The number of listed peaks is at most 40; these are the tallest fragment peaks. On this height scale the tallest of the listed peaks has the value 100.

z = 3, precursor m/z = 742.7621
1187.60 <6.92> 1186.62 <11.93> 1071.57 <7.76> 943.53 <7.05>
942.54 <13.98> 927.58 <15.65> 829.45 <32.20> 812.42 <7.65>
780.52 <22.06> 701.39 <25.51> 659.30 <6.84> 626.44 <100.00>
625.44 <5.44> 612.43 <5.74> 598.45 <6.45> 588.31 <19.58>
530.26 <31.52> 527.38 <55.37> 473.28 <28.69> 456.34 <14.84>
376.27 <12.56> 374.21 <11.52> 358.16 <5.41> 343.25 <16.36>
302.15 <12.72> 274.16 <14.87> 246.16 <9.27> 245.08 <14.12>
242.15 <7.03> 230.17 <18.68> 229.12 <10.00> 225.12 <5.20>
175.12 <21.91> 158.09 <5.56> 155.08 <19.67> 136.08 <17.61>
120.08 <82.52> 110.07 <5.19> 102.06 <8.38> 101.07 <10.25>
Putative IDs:
1) [TMT6plex]-ILAVPGFLDEIQLDVQAR, probability 99%
Precursor mass error: +1.0 ppm
Explained intensity: 87%
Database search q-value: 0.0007
Termini: one end was not made by the enzyme
Fragment assignments: b_4 (626.44), F immonium (120.08), b_3 (527.38), y_7 (829.45), internal-PGFLD (530.26), y_4 (473.28), y_6 (701.39), b_6 (780.52), y_1 (175.12), internal-PG (155.08), y_5 (588.31), intact tag (230.17), b_1 (343.25), b_7 (927.58), b_2 (456.34), internal-DE (245.08), y_8 (942.54), internal-PGF (302.15), y_3 (374.21), Q immonium (101.07), internal-LD (229.12), y_2 (246.16), E immonium (102.06), y_9 (1071.57), y_7-NH3 (812.42), internal-IQ (242.15), internal-PGFLDE (659.30), a_4 (598.45), y_1-NH3 (158.09), internal-LDE (358.16)

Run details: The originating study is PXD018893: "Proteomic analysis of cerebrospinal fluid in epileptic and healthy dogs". Sample origin: Canis lupus familiaris. Recorded for this sample: material: cerebrospinal fluid. The digesting enzyme was trypsin. The spectra were recorded on Q Exactive Plus.